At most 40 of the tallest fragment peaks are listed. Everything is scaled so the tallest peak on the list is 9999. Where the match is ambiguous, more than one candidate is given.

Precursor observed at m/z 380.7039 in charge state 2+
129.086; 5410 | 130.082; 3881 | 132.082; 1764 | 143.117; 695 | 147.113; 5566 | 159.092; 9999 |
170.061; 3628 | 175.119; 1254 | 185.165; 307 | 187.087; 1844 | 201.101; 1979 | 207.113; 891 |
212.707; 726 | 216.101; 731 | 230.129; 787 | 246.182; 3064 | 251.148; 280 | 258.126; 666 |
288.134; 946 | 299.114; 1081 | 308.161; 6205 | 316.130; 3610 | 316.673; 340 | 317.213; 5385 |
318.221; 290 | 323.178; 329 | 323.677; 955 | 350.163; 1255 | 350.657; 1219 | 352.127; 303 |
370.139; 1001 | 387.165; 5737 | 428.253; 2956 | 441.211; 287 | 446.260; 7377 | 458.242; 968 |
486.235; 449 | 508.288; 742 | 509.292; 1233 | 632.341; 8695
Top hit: GAWEAVK [0.99]
Modified residues: none
Bond coverage: 5 of 6
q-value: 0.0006
Protein: Uncharacterized protein (BruAb1_1798, Q57B70)
Taxon: Brucella abortus
Measured neutral mass: 759.393 Da
Residues whose order the peaks leave open: G1-A2
Assigned peaks:
129.086; 5410 <none> | 130.082; 3881 <none> | 132.082; 1764 <none> | 143.117; 695 <none> | 147.113; 5566 <y1> | 159.092; 9999 <imm(W)> |
170.061; 3628 <none> | 175.119; 1254 <none> | 185.165; 307 <none> | 187.087; 1844 <none> | 201.101; 1979 <none> | 207.113; 891 <none> |
212.707; 726 <none> | 216.101; 731 <none> | 230.129; 787 <int. AW-CO> | 246.182; 3064 <y2> | 251.148; 280 <none> | 258.126; 666 <int. AW> |
288.134; 946 <int. WE-CO> | 299.114; 1081 <none> | 308.161; 6205 <y5-NH3²⁺> | 316.130; 3610 <int. WE> | 316.673; 340 <y5²⁺> | 317.213; 5385 <y3> |
318.221; 290 <none> | 323.178; 329 <none> | 323.677; 955 <none> | 350.163; 1255 <none> | 350.657; 1219 <none> | 352.127; 303 <none> |
370.139; 1001 <none> | 387.165; 5737 <int. AWE> | 428.253; 2956 <y4-H2O> | 441.211; 287 <none> | 446.260; 7377 <y4> | 458.242; 968 <none> |
486.235; 449 <int. WEAV> | 508.288; 742 <none> | 509.292; 1233 <none> | 632.341; 8695 <y5>

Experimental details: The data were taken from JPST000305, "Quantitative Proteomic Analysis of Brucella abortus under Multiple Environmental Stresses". The sample is from Brucella abortus. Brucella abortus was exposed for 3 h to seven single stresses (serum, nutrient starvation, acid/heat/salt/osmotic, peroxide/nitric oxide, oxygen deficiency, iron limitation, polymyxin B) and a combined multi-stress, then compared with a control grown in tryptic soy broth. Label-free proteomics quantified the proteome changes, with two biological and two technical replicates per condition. Conditions of this sample: strain: 104-M; material: cells. Enzyme: trypsin. Tandem mass spectra were obtained on Q Exactive.